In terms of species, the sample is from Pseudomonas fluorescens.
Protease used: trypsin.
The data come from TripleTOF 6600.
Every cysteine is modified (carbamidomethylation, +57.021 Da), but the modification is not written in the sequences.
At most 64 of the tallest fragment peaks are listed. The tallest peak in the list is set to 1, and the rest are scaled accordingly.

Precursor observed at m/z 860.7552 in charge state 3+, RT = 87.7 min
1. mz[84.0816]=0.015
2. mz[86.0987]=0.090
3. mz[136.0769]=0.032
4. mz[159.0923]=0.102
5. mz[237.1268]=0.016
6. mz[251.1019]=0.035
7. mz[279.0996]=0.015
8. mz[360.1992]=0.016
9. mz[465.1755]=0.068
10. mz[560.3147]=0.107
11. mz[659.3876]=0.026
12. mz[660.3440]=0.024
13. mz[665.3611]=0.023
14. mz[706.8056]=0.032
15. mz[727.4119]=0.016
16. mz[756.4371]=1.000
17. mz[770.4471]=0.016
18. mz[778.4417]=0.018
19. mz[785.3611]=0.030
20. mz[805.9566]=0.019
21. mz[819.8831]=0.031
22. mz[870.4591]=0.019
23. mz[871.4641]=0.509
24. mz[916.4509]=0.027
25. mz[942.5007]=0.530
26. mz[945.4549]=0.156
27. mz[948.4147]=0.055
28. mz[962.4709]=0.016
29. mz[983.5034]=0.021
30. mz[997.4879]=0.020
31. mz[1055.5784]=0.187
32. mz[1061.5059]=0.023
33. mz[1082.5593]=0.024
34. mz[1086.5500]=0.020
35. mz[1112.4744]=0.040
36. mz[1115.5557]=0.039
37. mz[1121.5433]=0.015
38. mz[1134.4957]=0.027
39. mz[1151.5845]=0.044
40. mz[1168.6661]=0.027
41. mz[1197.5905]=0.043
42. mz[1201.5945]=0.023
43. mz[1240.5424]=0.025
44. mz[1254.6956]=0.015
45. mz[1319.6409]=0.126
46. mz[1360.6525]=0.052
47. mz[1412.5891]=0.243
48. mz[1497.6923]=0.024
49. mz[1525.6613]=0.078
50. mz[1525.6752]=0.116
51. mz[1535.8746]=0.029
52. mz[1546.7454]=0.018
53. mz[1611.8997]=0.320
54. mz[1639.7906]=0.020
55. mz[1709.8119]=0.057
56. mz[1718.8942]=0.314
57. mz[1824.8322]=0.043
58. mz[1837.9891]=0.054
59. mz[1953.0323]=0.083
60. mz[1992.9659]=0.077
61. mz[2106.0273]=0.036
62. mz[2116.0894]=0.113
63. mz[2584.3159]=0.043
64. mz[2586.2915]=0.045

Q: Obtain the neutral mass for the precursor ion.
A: The calculation (m/z − 1.00728) × 3 returns 2579.244 Da.

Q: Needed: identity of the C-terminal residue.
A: Arginine, symbol R.

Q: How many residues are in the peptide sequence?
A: 22 residues long.

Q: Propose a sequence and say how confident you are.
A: DYWYDVNRQGDLLADPVSIGQR (confidence 99%)

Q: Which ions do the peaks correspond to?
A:
- 360.1992: y3
- 560.3147: y5
- 659.3876: y6
- 756.4371: y7
- 871.4641: y8
- 942.5007: y9
- 1055.5784: y10
- 1168.6661: y11
- 1837.9891: y17
- 1953.0323: y18
- 2116.0894: y19
- 1151.5845: y20++
- 279.0996: b2
- 465.1755: b3
- 1112.4744: b8
- 1240.5424: b9
- 1412.5891: b11
- 706.8056: b11++
- 1525.6752: b12
- 819.8831: b13++
- 1709.8119: b14
- 1824.8322: b15
- 251.1019: a2
- 86.0987: imm. L/I
- 136.0769: imm. Y
- 159.0923: imm. W

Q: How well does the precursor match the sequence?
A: Compared with the calculated m/z (860.7541), the error amounts to +1.3 ppm.

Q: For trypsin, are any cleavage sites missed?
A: Missed cleavages: 1; C-terminal to R8.

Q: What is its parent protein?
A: Metalloprotease PmbA (BFW87_16000, A0A1T2YQ89), residues 202 to 223 (shared; other genes: 2).

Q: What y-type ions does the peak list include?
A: y3, y5, y6, y7, y8, y9, y10, y11, y17, y18, y19 and y20.